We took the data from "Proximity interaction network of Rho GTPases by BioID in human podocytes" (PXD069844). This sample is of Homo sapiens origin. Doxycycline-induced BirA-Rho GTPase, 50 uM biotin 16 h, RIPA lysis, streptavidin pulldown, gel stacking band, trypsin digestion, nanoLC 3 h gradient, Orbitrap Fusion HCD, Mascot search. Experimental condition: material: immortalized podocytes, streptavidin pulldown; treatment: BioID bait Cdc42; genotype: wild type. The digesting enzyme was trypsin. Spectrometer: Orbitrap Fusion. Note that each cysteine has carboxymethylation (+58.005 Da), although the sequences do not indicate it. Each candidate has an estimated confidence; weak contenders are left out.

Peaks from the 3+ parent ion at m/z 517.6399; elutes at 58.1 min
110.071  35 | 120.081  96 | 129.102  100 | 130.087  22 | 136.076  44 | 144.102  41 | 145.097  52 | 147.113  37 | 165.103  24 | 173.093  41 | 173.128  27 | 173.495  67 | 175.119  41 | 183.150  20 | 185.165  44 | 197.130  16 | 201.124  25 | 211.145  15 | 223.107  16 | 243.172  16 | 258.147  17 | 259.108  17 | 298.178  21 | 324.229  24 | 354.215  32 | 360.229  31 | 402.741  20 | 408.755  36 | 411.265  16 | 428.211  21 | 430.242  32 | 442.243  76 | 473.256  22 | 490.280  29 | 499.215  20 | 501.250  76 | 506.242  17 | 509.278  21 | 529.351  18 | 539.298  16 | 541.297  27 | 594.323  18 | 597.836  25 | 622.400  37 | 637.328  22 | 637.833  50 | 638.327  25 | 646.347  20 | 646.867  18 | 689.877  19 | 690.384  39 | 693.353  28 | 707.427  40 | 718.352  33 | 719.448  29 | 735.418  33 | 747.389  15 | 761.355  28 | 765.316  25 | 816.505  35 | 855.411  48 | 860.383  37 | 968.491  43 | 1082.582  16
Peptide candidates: {"[+27.9949]-RPEKPVPPPPPIAK": "doubtful"}
Peak identities:
- 129.102: y(1)-H2O
- 130.087: y(1)-NH3
- 147.113: y(1)
- 201.124: y(2)-NH3
- 360.229: y(7)^2
- 408.755: y(8)^2
- 411.265: y(4)-NH3
- 539.298: b(4)
- 622.400: y(6)
- 707.427: a(6)
- 719.448: y(7)
- 735.418: b(6)
- 816.505: y(8)